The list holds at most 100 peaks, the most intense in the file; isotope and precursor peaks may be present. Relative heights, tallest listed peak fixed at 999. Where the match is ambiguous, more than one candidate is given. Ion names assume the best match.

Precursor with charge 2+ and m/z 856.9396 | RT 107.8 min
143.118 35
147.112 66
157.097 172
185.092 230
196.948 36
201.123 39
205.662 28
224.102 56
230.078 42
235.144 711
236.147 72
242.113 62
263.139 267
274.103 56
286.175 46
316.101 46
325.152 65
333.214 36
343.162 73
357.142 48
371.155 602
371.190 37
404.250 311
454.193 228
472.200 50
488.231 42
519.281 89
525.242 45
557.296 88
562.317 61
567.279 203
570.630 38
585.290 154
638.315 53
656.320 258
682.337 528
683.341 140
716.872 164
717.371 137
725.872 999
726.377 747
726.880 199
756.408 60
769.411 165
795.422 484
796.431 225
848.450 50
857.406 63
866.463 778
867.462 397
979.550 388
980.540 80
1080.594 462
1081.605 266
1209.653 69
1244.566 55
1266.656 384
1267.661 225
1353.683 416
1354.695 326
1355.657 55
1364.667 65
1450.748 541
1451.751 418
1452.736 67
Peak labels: 147.112: y1, 157.097: internal-PS-CO, 185.092: internal-PS, 224.102: internal-PSG-H2O, 235.144: a2, 236.147: a2 M+1, 242.113: internal-PSG, 263.139: b2, 274.103: internal-SGE, 286.175: internal-TLA, 333.214: y3, 371.155: internal-PSGE, 404.250: y4, 472.200: internal-PSGET, 519.281: y5, 585.290: internal-PSGETL, 682.337: y6, 683.341: y6 M+1, 716.872: y14-H2O^2, 717.371: y14-H2O^2 M+1, 725.872: y14^2, 726.377: y14^2 M+1, 726.880: y14^2 M+2, 795.422: y7, 796.431: y7 M+1, 848.450: y8-H2O, 866.463: y8, 867.462: y8 M+1, 979.550: y9, 1080.594: y10, 1081.605: y10 M+1, 1209.653: y11, 1266.656: y12, 1267.661: y12 M+1, 1353.683: y13, 1354.695: y13 M+1, 1450.748: y14, 1451.751: y14 M+1
Hits:
- YVPSGETLAIYDASVK [0.99]
Modified residues: none; Elemental formula: C78H121N17O26; Monoisotopic mass: 1711.8669 Da; Error: -1.3 ppm; Matched intensity: 84%; Bond coverage: 13 of 15; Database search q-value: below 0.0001; From protein: Aconitate hydratase (B9G79_03475, A0A1Z3N5E4); Precursor neutral mass: 1711.865 Da

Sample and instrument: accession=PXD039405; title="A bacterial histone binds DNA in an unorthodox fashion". Experimental condition: organism: Bdellovibrio bacteriovorus; material: cells; extract: whole cell extract; method: Q Exactive, HCD, 120 min gradient. Protein digestion was performed with trypsin. Precursors were fragmented using HCD.